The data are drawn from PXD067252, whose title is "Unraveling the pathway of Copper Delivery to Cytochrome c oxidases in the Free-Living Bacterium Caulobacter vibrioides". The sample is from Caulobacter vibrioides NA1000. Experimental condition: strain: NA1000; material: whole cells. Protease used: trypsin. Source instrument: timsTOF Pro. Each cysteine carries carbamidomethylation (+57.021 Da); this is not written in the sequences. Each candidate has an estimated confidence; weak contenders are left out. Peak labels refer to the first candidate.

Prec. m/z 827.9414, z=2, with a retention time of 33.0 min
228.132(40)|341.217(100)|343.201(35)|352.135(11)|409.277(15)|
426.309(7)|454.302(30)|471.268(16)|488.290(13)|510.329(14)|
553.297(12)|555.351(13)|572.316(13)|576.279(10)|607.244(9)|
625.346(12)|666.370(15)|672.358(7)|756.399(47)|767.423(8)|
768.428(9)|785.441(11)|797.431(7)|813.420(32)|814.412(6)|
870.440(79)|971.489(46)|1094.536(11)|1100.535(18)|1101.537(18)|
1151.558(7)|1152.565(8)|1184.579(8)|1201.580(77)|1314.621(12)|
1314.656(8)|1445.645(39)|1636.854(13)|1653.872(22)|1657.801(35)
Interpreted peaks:
y5: 471.268
y6: 572.316
y8: 756.399
y9: 813.420
y10: 870.440
y11: 971.489
y12: 1100.535
y13: 1201.580
y14: 1314.656
b2: 228.132
b3: 341.217
b4: 454.302
b5: 555.351
b7: 785.441
b7-H2O: 767.423
a4: 426.309
y12 iso1: 1101.537
Plausible peptides: {"INLITETGGPSTGAAPR": "high"}
PTMs: none | Molecular formula: C70H119N21O25 | Calculated mass: 1653.8686 Da | Error: -0.2 ppm | Bonds covered: 10 of 16 | Protein match: TolR protein (tolR, A0A0H3CEM6) | Location: 142-158 | Organism: Caulobacter vibrioides | Order taken from the database: I1-N2, P10-S11, G13-R17